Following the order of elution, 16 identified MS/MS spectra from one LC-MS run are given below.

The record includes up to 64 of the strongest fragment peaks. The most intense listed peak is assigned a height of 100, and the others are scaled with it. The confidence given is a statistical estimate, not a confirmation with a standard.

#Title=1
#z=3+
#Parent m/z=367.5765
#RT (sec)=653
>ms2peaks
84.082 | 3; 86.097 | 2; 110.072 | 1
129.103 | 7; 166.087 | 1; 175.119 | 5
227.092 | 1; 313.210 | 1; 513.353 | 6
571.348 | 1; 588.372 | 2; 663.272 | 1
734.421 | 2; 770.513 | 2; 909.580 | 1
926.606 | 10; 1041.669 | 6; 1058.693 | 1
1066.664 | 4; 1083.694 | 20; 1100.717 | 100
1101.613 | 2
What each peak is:
mz,ion
84.082,immonium K-NH3
86.097,immonium L/I
175.119,y1
313.210,b2
513.353,y4
571.348,b4-NH3
588.372,b4
909.580,b7-NH3
926.606,b7
1100.717,prec
Proposed sequence: RRFKPIKR
Est. probability: 90%
Calculated monoisotopic mass: 1099.7091 Da; Error: -1.3 ppm; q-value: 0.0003; Source protein: Unconventional myosin-If (MYO1F, O00160)

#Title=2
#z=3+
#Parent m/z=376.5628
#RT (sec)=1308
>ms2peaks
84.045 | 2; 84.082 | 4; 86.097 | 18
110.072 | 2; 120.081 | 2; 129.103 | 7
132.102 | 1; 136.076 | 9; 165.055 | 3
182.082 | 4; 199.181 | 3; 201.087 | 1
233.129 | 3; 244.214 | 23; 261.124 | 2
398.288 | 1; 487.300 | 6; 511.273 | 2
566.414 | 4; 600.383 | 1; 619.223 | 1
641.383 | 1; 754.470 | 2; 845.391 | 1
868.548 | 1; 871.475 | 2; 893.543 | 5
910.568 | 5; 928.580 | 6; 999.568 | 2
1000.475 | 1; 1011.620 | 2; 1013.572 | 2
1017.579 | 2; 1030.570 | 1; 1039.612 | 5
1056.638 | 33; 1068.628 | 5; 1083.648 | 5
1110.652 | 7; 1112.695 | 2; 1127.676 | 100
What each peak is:
mz,ion
84.045,immonium Q-NH3
86.097,immonium L/I
201.087,y2-NH3
487.300,y4
511.273,b4-NH3
600.383,y5
641.383,b5
754.470,b6
893.543,b7-NH3
910.568,b7
1127.676,prec
Proposed sequence: RRNTILRQA
Est. probability: 90%
Calculated monoisotopic mass: 1126.6683 Da; Error: -1.6 ppm; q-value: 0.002; Source protein: Large ribosomal subunit protein uL4 (RPL4, P36578)

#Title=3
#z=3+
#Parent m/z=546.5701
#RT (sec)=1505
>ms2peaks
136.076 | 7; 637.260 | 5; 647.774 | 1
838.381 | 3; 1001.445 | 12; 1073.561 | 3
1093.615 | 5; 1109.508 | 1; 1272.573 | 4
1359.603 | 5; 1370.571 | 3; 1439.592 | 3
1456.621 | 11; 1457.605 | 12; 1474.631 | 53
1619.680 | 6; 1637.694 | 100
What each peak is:
mz,ion
136.076,immonium Y
637.260,b5
1001.445,y8
1272.573,y10
1370.571,y11-NH3
1439.592,b12-NH3
1456.621,b12
1457.605,y12-NH3
1474.631,y12
1637.694,prec
Proposed sequence: YSDRDGYGRDRDY
Est. probability: 85%
Calculated monoisotopic mass: 1636.6866 Da; Error: +1.1 ppm; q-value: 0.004; Source protein: RNA-binding motif protein, X chromosome (RBMX, P38159)

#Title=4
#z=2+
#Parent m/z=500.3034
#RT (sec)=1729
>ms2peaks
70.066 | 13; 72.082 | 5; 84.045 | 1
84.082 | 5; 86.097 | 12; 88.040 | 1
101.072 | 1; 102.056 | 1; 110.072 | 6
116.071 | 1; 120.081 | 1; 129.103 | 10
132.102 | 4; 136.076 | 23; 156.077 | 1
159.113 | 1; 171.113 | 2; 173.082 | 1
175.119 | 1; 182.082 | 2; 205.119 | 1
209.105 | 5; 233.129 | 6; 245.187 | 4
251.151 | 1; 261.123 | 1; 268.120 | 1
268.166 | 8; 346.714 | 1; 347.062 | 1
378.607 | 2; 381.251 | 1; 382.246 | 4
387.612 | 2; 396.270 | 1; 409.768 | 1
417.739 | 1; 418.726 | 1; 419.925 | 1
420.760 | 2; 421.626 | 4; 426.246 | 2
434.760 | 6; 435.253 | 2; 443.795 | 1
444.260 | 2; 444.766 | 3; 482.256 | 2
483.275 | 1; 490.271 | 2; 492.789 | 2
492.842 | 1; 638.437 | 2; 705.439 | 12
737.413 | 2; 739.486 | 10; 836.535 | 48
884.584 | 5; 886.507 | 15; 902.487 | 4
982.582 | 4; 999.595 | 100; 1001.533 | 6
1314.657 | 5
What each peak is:
mz,ion
70.066,immonium P
84.082,immonium K-NH3
86.097,immonium L/I
110.072,immonium H
132.102,y1
136.076,immonium Y
233.129,a2
245.187,y2
261.123,b2
382.246,y3
409.768,y7-H2O^2
426.246,b7-NH3^2
434.760,b7^2
490.271,b4
638.437,y5
705.439,internal-PTKKHL
737.413,b6-H2O
739.486,y6
836.535,y7
Proposed sequence: YPTKKHLI
Est. probability: 99%
Calculated monoisotopic mass: 998.5913 Da; Error: +0.9 ppm; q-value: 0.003; Source protein: Non-structural maintenance of chromosomes element 3 homolog (NSMCE3, Q96MG7)

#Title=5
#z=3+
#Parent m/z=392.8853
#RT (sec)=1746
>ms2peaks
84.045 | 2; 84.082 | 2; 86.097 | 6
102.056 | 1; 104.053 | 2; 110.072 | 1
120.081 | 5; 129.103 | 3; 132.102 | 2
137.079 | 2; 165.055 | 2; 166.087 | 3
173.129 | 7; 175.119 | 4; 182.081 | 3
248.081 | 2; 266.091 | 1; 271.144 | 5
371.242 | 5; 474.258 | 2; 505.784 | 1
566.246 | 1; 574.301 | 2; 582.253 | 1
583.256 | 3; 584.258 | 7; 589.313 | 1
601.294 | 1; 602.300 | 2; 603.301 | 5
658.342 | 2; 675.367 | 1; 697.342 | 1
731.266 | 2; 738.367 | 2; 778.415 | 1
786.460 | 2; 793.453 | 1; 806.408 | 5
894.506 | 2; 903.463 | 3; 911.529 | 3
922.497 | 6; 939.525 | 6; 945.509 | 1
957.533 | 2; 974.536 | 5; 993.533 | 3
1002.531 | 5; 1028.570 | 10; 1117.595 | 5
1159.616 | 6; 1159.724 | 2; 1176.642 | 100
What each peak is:
mz,ion
84.045,immonium Q-NH3
104.053,immonium M
120.081,immonium F
175.119,y1
371.242,y3
589.313,y5
658.342,b5-NH3
675.367,b5
778.415,a6
806.408,b6
903.463,b7
974.536,a8
1002.531,b8
1176.642,prec
Proposed sequence: RRFQSMPVR
Est. probability: 90%
Calculated monoisotopic mass: 1175.6346 Da; Error: -0.4 ppm; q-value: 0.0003; Source protein: M-phase inducer phosphatase 2 (CDC25B, P30305)

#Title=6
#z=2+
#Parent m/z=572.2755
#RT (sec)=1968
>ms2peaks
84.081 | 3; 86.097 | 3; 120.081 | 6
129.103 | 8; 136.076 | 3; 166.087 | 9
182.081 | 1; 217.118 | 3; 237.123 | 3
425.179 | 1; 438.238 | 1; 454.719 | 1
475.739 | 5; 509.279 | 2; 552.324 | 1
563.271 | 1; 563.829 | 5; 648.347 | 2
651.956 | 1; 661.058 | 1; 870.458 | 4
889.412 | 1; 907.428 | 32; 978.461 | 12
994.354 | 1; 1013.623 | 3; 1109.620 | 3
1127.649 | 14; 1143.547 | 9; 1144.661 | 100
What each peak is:
mz,ion
84.081,immonium K-NH3
120.081,immonium F
136.076,immonium Y
166.087,y1
237.123,y2
563.271,prec-H2O^2
648.347,b5
889.412,b8-H2O
907.428,b8
978.461,b9
1143.547,prec
Proposed sequence: KRYAESGDAF
Est. probability: 90%
Calculated monoisotopic mass: 1142.5356 Da; Error: +0.7 ppm; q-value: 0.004; Source protein: Thromboxane-A synthase (TBXAS1, P24557)

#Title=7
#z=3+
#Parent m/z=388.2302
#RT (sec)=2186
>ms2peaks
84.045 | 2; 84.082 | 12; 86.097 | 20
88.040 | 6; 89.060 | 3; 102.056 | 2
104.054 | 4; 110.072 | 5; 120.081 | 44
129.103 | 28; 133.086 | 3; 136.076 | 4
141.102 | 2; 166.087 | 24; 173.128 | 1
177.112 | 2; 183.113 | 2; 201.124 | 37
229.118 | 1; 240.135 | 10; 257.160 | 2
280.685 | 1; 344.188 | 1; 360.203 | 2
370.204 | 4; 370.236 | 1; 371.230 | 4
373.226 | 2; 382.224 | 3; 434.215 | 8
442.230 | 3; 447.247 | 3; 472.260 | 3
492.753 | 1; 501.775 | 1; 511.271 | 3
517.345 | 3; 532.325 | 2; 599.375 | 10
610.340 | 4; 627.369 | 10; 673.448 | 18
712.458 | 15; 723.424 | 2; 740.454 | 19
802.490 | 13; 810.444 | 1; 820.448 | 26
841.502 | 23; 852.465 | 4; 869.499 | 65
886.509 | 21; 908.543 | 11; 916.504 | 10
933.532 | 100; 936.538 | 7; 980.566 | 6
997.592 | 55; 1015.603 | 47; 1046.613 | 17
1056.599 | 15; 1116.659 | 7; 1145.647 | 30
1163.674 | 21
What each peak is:
mz,ion
84.045,immonium E-H2O
84.082,immonium K-NH3
86.097,immonium L/I
102.056,immonium E
120.081,immonium F
166.087,y1
371.230,internal-IEK
382.224,y6^2
511.271,b4-NH3
599.375,a5
610.340,b5-NH3
627.369,b5
712.458,a6
723.424,b6-NH3
740.454,b6
841.502,a7
852.465,b7-NH3
869.499,b7
980.566,b8-NH3
997.592,b8
Proposed sequence: RRSQVIEKF
Est. probability: 90%
Calculated monoisotopic mass: 1161.6618 Da; Error: +6.0 ppm; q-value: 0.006; Source protein: Myosin phosphatase Rho-interacting protein (MPRIP, Q6WCQ1)

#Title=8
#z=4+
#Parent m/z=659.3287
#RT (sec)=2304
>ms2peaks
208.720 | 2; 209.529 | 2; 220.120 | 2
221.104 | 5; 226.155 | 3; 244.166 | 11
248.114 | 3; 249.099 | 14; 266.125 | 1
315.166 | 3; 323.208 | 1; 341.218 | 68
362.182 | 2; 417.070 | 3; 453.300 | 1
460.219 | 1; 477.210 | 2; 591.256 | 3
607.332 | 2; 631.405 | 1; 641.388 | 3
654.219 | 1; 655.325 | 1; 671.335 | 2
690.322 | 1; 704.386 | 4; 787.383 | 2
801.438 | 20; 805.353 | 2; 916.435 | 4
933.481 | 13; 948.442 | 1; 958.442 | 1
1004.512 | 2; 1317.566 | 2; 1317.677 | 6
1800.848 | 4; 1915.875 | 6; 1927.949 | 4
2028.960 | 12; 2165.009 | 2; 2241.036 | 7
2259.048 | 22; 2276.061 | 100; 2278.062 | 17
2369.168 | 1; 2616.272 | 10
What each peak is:
mz,ion
226.155,y2-H2O
244.166,y2
248.114,b2-H2O
249.099,b2-NH3
266.125,b2
323.208,y3-H2O
341.218,y3
362.182,b3-NH3
477.210,b4-NH3
591.256,b5-NH3
655.325,b18^3
671.335,y6
690.322,b6-NH3
805.353,b7-NH3
916.435,y9
1927.949,y18
2276.061,b21-H2O
2369.168,y22
Proposed sequence: QHLDNVDQTGPKAWKGSTTNDPPK
Est. probability: 90%
Calculated monoisotopic mass: 2633.2834 Da; Error: +0.9 ppm; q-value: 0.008; Source protein: Ribosomal RNA-processing protein 8 (RRP8, O43159)

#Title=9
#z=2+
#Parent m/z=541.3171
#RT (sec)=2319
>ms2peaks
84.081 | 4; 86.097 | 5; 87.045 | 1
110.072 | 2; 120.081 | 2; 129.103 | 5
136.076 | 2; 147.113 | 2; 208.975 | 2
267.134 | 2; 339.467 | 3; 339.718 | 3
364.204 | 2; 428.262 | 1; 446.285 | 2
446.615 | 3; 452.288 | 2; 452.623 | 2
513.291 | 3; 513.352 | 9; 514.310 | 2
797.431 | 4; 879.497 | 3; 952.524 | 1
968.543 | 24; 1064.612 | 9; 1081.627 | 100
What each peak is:
mz,ion
84.081,immonium K-NH3
86.097,immonium L/I
120.081,immonium F
136.076,immonium Y
797.431,y7
879.497,b7
1081.627,prec
Proposed sequence: KRYFGARAI
Est. probability: 90%
Calculated monoisotopic mass: 1080.6192 Da; Error: +0.4 ppm; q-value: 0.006; Source protein: Ribosome quality control complex subunit TCF25 (TCF25, Q9BQ70)

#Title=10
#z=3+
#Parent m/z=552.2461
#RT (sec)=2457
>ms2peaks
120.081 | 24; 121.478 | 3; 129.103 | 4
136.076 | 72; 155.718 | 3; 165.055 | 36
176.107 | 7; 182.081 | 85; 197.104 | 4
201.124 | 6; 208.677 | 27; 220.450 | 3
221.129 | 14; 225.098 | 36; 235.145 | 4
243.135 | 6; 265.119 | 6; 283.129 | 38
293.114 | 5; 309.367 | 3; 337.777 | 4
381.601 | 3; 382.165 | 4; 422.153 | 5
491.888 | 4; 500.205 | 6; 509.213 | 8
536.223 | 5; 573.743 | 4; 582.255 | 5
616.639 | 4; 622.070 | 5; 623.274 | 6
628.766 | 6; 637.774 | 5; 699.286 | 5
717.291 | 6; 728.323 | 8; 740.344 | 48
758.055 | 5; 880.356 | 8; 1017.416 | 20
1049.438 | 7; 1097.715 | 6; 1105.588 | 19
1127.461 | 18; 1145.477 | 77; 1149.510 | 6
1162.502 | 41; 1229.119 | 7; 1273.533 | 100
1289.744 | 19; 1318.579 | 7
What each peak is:
mz,ion
136.076,immonium Y
182.081,y1
197.104,a2
201.124,internal-VT
225.098,b2
265.119,y2-H2O
283.129,y2
500.205,b10-H2O^2
509.213,b10^2
536.223,b7-H2O
623.274,y10^2
699.286,b8-H2O
717.291,b8
728.323,b14-H2O^2
880.356,b9
1017.416,b10
1127.461,b11-H2O
1145.477,b11
1273.533,b12
Proposed sequence: HSAGGGSYYHQQVTY
Est. probability: 99%
Calculated monoisotopic mass: 1653.7172 Da; Error: -0.4 ppm; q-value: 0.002; Source protein: Forkhead box protein F1 (FOXF1, Q12946)

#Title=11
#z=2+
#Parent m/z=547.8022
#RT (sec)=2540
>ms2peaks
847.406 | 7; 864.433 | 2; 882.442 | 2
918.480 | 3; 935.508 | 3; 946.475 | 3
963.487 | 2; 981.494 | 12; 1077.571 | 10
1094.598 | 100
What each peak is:
mz,ion
847.406,b7-NH3
864.433,b7
935.508,a8
946.475,b8-NH3
963.487,b8
1094.598,prec
Proposed sequence: RRHWGGNVL
Est. probability: 90%
Calculated monoisotopic mass: 1093.5893 Da; Error: +0.5 ppm; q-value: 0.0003; Source protein: Large ribosomal subunit protein eL8 (RPL7A, P62424)

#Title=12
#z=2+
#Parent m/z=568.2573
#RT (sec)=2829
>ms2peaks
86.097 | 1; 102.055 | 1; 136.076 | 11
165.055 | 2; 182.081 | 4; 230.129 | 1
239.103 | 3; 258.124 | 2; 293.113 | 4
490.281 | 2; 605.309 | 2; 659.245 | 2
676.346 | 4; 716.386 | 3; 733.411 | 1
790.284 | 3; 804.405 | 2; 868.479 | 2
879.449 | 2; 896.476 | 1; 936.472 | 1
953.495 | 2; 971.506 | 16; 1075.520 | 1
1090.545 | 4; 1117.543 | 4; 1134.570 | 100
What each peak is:
mz,ion
86.097,immonium L/I
102.055,immonium E
490.281,y4
605.309,y5
676.346,y6
804.405,y7
Proposed sequence: DSEQADIARM
Est. probability: 90%
Calculated monoisotopic mass: 1134.4975 Da; Error: +2.2 ppm; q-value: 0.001; Source protein: Zinc finger MYND domain-containing protein 11 (ZMYND11, Q15326)

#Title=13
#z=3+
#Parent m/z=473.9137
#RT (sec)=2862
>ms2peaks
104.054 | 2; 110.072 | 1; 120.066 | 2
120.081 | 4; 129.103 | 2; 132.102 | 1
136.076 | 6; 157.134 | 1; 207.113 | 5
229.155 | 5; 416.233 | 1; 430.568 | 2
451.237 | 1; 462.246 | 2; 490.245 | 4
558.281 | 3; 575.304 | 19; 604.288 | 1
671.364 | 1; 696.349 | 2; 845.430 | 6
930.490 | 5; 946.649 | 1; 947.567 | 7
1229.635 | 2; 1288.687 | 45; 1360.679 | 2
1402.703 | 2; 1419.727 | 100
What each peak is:
mz,ion
104.054,immonium M
120.081,immonium F
490.245,y4
558.281,b4-NH3
575.304,b4
604.288,y5
671.364,b5-NH3
845.430,y7
930.490,b7
1419.727,prec
Proposed sequence: RRFDLQNPSRM
Est. probability: 90%
Calculated monoisotopic mass: 1418.7201 Da; Error: -0.6 ppm; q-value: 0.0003; Source protein: SWI/SNF complex subunit SMARCC1 (SMARCC1, Q92922)

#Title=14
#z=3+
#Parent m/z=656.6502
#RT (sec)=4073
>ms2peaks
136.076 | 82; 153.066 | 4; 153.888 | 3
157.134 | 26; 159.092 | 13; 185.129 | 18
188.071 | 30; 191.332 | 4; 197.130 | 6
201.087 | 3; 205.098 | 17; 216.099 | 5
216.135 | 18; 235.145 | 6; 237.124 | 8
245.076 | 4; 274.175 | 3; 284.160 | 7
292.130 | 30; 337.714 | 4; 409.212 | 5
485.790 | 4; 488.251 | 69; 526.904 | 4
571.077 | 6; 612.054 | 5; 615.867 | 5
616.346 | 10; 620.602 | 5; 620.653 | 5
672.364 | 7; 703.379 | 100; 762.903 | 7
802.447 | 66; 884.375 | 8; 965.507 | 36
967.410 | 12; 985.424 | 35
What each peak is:
mz,ion
136.076,immonium Y
157.134,a2
159.092,immonium W
185.129,b2
197.130,internal-PV
201.087,internal-AE
205.098,y1
216.099,internal-GGT
216.135,internal-SK
245.076,internal-ED
284.160,internal-PVS
292.130,y2
488.251,y4
616.346,y5
703.379,y6
802.447,y7
884.375,b11-H2O
965.507,y8
985.424,b12-H2O
Proposed sequence: LAEDGGTGGGSTYVSKPVSW
Est. probability: 90%
Calculated monoisotopic mass: 1966.9272 Da; Error: +0.8 ppm; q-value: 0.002; Source protein: Eukaryotic translation initiation factor 4B (EIF4B, P23588)

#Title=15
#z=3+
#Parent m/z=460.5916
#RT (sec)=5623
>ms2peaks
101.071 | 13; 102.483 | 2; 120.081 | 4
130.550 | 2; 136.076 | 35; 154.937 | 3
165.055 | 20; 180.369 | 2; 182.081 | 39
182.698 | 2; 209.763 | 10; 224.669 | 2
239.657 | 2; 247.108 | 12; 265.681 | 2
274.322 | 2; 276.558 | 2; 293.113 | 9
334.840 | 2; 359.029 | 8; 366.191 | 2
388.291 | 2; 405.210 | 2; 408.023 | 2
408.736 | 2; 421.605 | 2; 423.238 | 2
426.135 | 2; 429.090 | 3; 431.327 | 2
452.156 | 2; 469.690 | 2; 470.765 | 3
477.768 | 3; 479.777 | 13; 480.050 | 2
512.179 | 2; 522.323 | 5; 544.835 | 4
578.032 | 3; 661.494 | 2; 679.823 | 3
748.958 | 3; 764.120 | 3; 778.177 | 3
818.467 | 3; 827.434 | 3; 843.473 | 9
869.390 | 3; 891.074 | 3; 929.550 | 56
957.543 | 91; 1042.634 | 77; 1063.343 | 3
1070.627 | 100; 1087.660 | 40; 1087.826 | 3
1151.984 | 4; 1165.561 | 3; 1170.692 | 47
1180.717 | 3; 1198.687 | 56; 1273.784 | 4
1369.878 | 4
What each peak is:
mz,ion
101.071,immonium Q
136.076,immonium Y
182.081,y1
293.113,y2-NH3
366.191,b5^2
405.210,y3-H2O
470.765,b7-NH3^2
827.434,b6-NH3
929.550,a7
957.543,b7
1042.634,a8
1070.627,b8
1170.692,a9
1198.687,b9
Proposed sequence: MRWRTILLQY
Est. probability: 90%
Calculated monoisotopic mass: 1378.7544 Da; Error: -1.0 ppm; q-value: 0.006; Source protein: Nucleobindin-2 (NUCB2, P80303)

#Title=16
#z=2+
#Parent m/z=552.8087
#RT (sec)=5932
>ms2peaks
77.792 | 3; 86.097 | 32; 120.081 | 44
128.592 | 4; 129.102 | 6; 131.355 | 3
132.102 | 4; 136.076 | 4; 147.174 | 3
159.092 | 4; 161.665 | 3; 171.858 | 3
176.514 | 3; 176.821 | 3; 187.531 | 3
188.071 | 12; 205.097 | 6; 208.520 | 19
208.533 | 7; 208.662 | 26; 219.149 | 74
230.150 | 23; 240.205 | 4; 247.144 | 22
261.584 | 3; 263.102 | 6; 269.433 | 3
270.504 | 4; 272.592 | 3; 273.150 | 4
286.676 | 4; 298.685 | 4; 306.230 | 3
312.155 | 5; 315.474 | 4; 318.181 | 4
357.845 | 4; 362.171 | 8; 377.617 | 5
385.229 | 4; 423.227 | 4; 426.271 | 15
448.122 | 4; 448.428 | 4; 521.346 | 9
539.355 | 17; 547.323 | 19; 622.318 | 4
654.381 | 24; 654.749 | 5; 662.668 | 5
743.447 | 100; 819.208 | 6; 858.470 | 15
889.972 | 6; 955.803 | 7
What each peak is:
mz,ion
86.097,immonium L/I
120.081,immonium F
159.092,immonium W
205.097,y1
219.149,a2
230.150,internal-TK
247.144,b2
263.102,internal-FD
312.155,internal-DPV
318.181,y2
362.171,b3
426.271,internal-PVTK
539.355,internal-PVTKL
547.323,y4
743.447,y6
858.470,y7
Proposed sequence: VFDPVTKLW
Est. probability: 99%
Calculated monoisotopic mass: 1103.6015 Da; Error: +1.2 ppm; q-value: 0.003; Source protein: Influenza virus NS1A-binding protein (IVNS1ABP, Q9Y6Y0)

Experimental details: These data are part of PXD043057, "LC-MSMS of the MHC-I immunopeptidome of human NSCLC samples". The biological material was derived from Homo sapiens. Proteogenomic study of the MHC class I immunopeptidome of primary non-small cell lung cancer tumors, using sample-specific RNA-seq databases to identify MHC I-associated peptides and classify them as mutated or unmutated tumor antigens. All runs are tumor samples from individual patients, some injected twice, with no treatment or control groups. Sample details: material: lung tumor tissue; clinical group: non-small cell lung carcinoma; extract: MHC class I immunoprecipitation (W6/32), eluted peptides. Sample preparation did not include digestion with a protease. The spectra were recorded on orbitrap.